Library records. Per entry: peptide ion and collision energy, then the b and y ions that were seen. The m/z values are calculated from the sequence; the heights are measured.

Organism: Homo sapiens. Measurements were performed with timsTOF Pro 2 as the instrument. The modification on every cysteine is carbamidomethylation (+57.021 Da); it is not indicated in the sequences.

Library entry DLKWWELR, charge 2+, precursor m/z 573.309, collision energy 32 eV
288.203: 65.3 [y2]
357.213: 29.3 [b3]
417.246: 94.7 [y3]
543.293: 13.3 [b4]
603.325: 80.0 [y4]
789.404: 100.0 [y5]
917.499: 33.3 [y6]

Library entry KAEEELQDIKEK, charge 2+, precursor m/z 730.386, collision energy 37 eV
276.155: 54.1 [y2]
404.250: 36.5 [y3]
517.334: 48.7 [y4]
587.267: 83.8 [b5]
632.361: 13.5 [y5]
760.420: 28.4 [y6]
828.410: 17.6 [b7]
873.504: 13.5 [y7]
943.437: 16.2 [b8]
1002.547: 36.5 [y8]
1056.521: 100.0 [b9]
1131.589: 40.6 [y9]
1313.658: 14.9 [b11]
1331.669: 45.9 [y11]

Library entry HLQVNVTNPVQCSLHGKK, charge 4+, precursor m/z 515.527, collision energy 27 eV
251.150: 59.8 [b2]
296.664: 34.2 [b5²⁺]
332.229: 31.7 [y3]
379.209: 85.4 [b3]
469.288: 100.0 [y4]
478.277: 73.2 [b4]
528.785: 51.2 [y9²⁺]
577.311: 39.0 [y10²⁺]
592.320: 82.9 [b5]
634.332: 65.9 [y11²⁺]
669.404: 12.2 [y6]
684.856: 26.8 [y12²⁺]
691.389: 32.9 [b6]
829.435: 28.1 [y7]
906.479: 31.7 [b8]
957.493: 13.4 [y8]
1056.562: 29.3 [y9]
1153.615: 12.2 [y10]

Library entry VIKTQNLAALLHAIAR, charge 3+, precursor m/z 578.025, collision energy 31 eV
359.240: 67.0 [y3]
430.277: 14.4 [y4]
567.336: 33.0 [y5]
680.420: 100.0 [y6]
684.404: 10.3 [b6]
696.410: 29.9 [y13²⁺]
760.457: 22.7 [y14²⁺]
793.504: 50.5 [y7]
864.541: 33.0 [y8]
935.578: 46.4 [y9]
1048.663: 21.7 [y10]
1391.812: 10.3 [y13]

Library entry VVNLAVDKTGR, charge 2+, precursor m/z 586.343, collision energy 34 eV
313.187: 41.4 [b3]
333.188: 21.8 [y3]
426.271: 14.9 [b4]
461.283: 59.8 [y4]
497.308: 18.8 [b5]
576.310: 36.0 [y5]
675.378: 100.0 [y6]
746.416: 75.1 [y7]
859.500: 24.9 [y8]
973.543: 63.6 [y9]

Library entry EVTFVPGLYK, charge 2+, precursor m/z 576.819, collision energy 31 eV
229.118: 11.9 [b2]
310.176: 23.4 [y2]
330.166: 3.4 [b3]
423.260: 8.1 [y3]
477.234: 16.3 [b4]
480.282: 17.6 [y4]
577.334: 100.0 [y5]
676.403: 29.8 [y6]
823.471: 22.7 [y7]
924.519: 28.8 [y8]

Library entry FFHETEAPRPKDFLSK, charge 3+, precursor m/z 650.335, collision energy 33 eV
347.229: 35.2 [y3]
432.203: 39.4 [b3]
494.297: 54.9 [y4]
495.790: 14.1 [y8²⁺]
558.267: 18.3 [b9²⁺]
579.835: 42.3 [y10²⁺]
644.356: 100.0 [y11²⁺]
662.293: 29.6 [b5]
694.880: 39.4 [y12²⁺]
759.402: 14.1 [y13²⁺]
801.889: 47.9 [b13²⁺]
827.931: 14.1 [y14²⁺]
862.373: 76.1 [b7]
990.573: 16.9 [y8]

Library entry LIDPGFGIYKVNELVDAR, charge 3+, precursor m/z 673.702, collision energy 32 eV
688.880: 94.6 [y12²⁺]
702.378: 100.0 [y6]
762.414: 44.7 [y13²⁺]
816.421: 19.6 [y7]
839.452: 50.0 [y15²⁺]
976.514: 17.9 [b9]
1206.648: 37.5 [y10]